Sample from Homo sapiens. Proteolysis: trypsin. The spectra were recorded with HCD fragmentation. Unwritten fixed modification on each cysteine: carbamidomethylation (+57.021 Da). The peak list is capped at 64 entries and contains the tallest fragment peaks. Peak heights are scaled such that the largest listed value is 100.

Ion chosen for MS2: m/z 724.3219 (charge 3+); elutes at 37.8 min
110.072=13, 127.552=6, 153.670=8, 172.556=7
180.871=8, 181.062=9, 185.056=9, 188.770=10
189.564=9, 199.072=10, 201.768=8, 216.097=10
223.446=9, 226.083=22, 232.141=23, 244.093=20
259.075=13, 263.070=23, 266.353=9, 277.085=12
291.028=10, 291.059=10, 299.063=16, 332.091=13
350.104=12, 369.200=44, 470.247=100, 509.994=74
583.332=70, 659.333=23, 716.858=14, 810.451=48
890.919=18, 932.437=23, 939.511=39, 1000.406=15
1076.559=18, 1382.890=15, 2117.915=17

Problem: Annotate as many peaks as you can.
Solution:
- 470.247: y4+
- 583.332: y5+
- 810.451: y7+
- 369.200: y3+
- 939.511: y8+
- 659.333: y12++
- 232.141: y2+
- 263.070: internal-M[+15.9949]D
- 226.083: b2-H2O+
- 244.093: b2+
- 1076.559: y9+
- 890.919: y16++
- 110.072: imm H
- 259.075: internal-EM[+15.9949]-H2O
- 332.091: internal-M[+15.9949]DS-H2O
- 350.104: internal-M[+15.9949]DS
- 277.085: internal-EM[+15.9949]
- 216.097: a2+

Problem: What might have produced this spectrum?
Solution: NEM[+15.9949]DSFNGPSHENIITHGR
Confidence: very high
Other possibilities: -

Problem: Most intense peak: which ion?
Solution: At m/z 470.247 the ion is y4+, which denotes the last 4 residues (THGR), charge 1+.

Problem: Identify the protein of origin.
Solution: Matrix extracellular phosphoglycoprotein (MEPE, Q9NQ76), residues 449 to 467.